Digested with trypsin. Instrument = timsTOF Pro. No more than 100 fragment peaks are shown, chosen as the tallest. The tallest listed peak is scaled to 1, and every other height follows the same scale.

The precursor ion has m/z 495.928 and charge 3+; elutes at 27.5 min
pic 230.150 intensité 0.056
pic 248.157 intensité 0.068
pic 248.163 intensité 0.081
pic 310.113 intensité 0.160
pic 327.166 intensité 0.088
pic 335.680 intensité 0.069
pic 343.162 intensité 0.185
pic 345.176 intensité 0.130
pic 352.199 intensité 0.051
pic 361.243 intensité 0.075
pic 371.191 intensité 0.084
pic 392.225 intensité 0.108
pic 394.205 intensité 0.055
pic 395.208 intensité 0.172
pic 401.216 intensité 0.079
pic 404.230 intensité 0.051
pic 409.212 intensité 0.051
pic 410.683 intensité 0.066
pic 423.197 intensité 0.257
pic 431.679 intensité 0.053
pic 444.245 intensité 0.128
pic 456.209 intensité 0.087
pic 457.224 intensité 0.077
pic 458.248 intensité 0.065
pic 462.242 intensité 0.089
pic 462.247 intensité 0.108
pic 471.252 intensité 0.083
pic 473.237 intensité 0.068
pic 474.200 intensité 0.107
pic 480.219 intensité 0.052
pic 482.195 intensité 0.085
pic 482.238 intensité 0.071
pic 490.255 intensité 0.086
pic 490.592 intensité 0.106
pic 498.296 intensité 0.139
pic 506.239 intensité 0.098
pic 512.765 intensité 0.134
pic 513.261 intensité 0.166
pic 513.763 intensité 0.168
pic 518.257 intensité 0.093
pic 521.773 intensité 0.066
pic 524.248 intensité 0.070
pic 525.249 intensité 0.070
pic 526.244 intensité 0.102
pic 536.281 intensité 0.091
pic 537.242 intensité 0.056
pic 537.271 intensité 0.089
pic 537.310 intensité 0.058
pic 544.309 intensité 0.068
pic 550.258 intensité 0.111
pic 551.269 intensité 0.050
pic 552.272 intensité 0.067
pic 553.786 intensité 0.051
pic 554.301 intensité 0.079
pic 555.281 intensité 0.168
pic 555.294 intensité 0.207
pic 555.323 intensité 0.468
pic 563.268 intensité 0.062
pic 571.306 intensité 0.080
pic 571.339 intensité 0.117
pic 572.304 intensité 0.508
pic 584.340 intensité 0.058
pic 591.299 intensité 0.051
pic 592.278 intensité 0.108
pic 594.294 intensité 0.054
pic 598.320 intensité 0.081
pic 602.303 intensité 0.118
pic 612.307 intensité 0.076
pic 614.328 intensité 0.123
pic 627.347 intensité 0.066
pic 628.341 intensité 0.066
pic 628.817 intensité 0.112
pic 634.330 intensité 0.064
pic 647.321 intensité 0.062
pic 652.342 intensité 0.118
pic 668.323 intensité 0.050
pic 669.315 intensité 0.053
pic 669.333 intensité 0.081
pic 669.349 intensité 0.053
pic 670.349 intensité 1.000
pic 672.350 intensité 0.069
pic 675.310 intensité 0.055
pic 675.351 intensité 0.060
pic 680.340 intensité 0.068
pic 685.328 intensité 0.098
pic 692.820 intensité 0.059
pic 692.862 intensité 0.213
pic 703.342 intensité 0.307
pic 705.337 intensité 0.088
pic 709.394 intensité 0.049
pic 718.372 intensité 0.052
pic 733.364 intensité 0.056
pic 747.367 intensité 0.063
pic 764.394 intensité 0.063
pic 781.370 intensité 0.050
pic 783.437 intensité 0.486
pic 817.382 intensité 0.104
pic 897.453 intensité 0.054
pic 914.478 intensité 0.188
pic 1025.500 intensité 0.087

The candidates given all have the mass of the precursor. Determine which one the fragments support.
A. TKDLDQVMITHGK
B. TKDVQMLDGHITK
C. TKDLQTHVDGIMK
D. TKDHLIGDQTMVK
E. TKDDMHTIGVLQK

The answer is TKDVQMLDGHITK, option B. Number of matched b and y ions: 7 for A, 19 for B, 7 for C, 8 for D and 6 for E.

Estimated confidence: 99%
Labelled peaks:
y2	248.163
y3	361.243
y4	498.296
y5	555.323
y6	670.349
y6++	335.680
y7	783.437
y7++	392.225
y8	914.478
y9++	521.773
y10++	571.306
y11++	628.817
y12++	692.862
y12+++	462.247
b2	230.150
b3	345.176
b4	444.245
b5	572.304
b6	703.342
b10++	563.268
y5-H2O	537.310
y6-H2O	652.342
y8-NH3	897.453
y9-NH3	1025.500
y9-H2O++	512.765
y9-NH3++	513.261
b3-H2O	327.166
b5-H2O	554.301
b5-NH3	555.281
b6-H2O	685.328
b8-H2O++	457.224
a5	544.309
a6	675.351
precursor-NH3+++	490.255
internal DGH	310.113
internal DVQ	343.162
internal HIT	352.199
internal LDGH	423.197
internal DVQM	474.200
precursor-NH3+++ M+1	490.592
y9-NH3++ M+1	513.763